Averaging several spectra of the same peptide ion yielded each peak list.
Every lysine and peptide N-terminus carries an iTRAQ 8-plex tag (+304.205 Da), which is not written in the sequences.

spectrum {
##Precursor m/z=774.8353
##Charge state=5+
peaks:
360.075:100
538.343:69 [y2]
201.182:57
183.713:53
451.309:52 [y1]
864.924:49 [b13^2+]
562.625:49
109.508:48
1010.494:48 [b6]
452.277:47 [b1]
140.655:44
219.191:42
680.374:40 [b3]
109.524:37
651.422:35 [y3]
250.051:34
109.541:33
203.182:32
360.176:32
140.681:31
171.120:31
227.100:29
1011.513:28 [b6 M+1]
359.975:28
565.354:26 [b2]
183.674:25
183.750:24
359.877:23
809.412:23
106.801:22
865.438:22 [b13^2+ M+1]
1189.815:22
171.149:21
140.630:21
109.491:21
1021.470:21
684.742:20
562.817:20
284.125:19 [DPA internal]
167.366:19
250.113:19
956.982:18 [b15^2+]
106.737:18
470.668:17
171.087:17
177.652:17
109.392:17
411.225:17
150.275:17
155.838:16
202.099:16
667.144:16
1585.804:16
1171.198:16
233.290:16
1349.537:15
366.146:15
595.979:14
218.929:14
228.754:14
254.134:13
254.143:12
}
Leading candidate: FIDNTDPAGIDHQIAQLGPELASTLVVVISK
Chance of being right: 0.90
Modified residues: only the fixed ones | Chemical formula: C160[13C]14H285N43[15N]2O53 | Theoretical neutral mass: 3869.1400 Da | Protein: Glucose-6-phosphate isomerase 1, chloroplastic (PGI1, Q8H103) | Residues: 217-247

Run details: Sample from Arabidopsis thaliana. Method used for fragmentation: HCD.